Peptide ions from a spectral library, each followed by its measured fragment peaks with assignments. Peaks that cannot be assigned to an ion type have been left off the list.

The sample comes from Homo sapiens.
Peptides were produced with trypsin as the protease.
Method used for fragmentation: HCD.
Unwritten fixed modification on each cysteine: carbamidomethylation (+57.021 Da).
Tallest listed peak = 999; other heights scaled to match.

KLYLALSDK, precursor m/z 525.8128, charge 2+
101.107 <79> <a1>
129.102 <999> <y1-H2O>
130.086 <62> <y1-NH3>
136.076 <68> <Y immonium>
147.113 <147> <y1>
214.192 <52> <a2>
224.176 <72> <b2-H2O>
225.160 <62> <b2-NH3>
242.186 <100> <b2>
249.161 <51> <int. LY-CO>
262.140 <101> <y2>
277.155 <54> <int. LY>
348.191 <102> <int. YLA>
349.171 <184> <y3>
377.257 <45> <a3>
390.237 <52> <int. LYL>
405.253 <45> <b3>
461.278 <69> <int. LYLA>
462.257 <135> <y4>
517.305 <172> <p-NH3++>
533.294 <210> <y5>
646.379 <179> <y6>
809.441 <665> <y7>
922.523 <362> <y8>
Certainty: confident, 99%

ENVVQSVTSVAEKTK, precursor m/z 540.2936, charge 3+
129.102 <999> <y1-H2O>
147.113 <403> <y1>
216.098 <368> <a2>
226.082 <617> <b2-H2O>
244.092 <647> <b2>
248.161 <310> <y2>
315.168 <300> <a3>
325.150 <585> <b3-H2O>
343.164 <228> <b3>
376.255 <384> <y3>
424.224 <242> <b4-H2O>
432.251 <350> <y8++>
576.346 <838> <y5>
580.823 <444> <y11-NH3++>
Certainty: confident, 99%